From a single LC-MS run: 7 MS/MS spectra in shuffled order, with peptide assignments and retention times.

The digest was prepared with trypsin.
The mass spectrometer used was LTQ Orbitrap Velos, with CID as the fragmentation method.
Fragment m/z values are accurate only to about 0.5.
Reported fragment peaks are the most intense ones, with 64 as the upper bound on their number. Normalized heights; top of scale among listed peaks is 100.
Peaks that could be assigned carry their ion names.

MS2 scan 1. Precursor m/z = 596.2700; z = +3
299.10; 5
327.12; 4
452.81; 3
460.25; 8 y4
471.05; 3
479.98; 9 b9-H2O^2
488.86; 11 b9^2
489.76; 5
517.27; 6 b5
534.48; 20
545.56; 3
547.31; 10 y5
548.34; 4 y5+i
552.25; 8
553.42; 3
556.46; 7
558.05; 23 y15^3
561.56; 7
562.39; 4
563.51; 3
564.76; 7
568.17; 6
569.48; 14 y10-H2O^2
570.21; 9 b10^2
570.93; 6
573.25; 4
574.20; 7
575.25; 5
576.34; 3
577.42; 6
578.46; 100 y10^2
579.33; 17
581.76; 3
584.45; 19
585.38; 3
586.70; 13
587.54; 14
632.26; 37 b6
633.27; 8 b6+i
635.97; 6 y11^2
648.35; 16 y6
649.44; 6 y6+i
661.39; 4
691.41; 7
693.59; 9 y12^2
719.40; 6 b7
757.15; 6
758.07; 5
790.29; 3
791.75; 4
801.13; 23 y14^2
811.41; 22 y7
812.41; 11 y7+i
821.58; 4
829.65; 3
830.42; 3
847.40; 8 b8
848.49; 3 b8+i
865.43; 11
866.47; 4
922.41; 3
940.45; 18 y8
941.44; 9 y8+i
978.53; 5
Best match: DASKDDSKEYTSPSEK (confidence 0.99)
Eluted at 17.2 min

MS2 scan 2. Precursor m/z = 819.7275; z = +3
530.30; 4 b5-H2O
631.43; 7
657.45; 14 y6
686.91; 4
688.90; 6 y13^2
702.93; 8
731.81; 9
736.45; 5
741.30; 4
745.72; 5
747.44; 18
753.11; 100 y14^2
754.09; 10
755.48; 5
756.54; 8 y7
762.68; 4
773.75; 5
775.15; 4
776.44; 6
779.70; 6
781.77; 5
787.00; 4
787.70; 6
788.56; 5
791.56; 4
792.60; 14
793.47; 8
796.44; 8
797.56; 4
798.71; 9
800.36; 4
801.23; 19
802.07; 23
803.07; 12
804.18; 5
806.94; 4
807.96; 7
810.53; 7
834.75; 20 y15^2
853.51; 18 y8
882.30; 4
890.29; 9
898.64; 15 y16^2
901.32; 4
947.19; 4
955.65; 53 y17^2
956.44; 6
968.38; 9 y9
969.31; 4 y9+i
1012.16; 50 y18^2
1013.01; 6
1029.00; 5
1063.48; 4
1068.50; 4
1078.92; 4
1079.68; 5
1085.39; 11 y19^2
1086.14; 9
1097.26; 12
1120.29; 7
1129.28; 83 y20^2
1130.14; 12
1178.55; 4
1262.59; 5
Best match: TVSM(+15.99)INQYQDGHVDPVPVAQDK (confidence 0.99)
Eluted at 40.5 min

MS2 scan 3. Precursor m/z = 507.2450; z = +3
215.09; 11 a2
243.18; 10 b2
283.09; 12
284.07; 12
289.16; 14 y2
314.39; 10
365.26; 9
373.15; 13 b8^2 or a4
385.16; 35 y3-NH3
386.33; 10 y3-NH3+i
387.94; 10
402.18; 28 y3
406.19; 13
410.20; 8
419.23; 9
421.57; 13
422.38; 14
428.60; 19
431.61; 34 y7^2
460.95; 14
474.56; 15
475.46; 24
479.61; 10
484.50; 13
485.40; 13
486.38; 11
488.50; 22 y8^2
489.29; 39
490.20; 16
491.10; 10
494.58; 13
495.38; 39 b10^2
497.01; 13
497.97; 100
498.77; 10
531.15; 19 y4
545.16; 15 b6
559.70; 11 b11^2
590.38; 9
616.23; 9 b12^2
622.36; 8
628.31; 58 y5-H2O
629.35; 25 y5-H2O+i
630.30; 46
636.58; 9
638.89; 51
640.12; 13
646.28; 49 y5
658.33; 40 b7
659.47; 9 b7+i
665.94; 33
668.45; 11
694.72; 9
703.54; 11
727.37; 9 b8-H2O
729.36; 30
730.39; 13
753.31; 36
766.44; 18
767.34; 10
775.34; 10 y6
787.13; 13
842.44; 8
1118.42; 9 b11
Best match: IEASSGLSEDEINR (confidence 0.99)
Eluted at 37.9 min

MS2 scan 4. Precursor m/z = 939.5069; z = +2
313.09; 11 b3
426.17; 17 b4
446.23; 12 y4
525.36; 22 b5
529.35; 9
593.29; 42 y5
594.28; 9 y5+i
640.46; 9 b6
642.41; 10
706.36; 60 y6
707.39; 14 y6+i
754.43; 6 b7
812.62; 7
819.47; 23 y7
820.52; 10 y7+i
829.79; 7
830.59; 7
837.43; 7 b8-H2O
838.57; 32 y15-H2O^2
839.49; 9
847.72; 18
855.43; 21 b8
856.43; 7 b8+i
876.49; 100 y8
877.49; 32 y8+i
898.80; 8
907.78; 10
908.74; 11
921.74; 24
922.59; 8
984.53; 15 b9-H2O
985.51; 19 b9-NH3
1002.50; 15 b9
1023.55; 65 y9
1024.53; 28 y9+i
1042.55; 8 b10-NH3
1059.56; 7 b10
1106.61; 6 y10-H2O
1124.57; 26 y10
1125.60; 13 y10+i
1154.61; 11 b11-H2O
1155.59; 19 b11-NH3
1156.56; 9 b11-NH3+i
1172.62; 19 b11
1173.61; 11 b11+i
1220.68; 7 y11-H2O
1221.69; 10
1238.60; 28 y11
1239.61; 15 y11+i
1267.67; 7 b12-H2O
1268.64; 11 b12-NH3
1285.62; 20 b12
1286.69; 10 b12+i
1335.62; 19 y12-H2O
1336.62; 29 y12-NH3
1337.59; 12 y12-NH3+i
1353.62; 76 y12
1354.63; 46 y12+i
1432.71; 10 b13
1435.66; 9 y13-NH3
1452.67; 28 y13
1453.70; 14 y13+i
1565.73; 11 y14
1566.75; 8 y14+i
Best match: ALQLVDNTFGLLM(+15.99)EGLK (confidence 0.99)
Eluted at 77.9 min

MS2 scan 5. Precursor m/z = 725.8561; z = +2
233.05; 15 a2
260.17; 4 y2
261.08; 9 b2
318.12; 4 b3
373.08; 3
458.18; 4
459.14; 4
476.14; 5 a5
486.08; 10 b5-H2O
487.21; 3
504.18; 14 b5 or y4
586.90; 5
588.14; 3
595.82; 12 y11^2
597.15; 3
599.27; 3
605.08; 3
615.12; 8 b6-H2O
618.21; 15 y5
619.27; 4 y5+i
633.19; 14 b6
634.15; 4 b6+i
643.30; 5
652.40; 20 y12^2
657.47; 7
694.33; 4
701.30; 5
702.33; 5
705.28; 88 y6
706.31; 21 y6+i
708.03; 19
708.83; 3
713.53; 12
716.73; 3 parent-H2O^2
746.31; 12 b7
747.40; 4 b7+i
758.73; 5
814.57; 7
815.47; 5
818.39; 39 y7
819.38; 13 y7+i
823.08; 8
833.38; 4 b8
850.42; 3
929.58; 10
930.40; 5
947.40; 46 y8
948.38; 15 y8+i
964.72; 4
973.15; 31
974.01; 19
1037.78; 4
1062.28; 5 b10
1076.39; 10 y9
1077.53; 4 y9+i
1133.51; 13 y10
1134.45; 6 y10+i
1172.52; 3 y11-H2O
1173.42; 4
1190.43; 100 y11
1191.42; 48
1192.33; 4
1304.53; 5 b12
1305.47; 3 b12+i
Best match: FLGGEEISNDELK (confidence 0.99)
Eluted at 50.9 min

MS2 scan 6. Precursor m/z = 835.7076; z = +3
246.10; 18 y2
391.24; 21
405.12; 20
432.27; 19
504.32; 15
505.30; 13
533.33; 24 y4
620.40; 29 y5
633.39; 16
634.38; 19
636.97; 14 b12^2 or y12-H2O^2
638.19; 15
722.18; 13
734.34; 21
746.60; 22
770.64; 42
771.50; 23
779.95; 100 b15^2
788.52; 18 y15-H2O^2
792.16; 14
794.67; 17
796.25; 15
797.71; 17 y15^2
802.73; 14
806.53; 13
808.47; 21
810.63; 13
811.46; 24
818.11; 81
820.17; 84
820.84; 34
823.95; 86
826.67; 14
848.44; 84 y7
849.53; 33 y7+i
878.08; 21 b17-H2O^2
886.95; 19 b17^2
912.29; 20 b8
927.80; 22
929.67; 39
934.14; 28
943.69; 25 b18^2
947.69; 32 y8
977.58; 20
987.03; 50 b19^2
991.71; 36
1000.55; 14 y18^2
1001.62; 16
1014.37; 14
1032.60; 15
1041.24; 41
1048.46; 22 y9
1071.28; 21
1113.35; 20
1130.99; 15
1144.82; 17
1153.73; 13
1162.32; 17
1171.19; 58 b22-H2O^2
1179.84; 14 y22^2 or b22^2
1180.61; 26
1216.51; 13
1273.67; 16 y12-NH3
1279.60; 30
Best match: M(+15.99)DGSVENYTSDGANTVDLSWTVK (confidence 0.99)
Eluted at 66.9 min

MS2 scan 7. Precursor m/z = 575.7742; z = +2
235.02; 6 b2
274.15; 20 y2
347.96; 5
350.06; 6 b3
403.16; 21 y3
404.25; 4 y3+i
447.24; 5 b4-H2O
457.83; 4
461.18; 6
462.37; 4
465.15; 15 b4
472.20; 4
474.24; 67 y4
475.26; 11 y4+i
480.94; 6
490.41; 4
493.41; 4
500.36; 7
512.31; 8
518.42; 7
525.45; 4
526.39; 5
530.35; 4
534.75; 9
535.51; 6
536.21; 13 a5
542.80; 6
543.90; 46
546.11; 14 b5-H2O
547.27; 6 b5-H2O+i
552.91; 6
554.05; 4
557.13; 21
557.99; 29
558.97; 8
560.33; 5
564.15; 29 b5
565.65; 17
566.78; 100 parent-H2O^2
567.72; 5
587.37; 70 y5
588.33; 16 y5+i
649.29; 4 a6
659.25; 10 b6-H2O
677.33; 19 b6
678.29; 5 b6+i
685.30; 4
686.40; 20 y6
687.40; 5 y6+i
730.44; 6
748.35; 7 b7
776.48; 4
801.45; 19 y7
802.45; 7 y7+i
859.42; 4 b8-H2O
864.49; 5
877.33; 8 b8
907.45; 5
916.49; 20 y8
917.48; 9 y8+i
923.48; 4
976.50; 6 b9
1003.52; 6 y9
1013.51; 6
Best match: M(+15.99)SDDVIAEVR (confidence 0.99)
Eluted at 37.5 min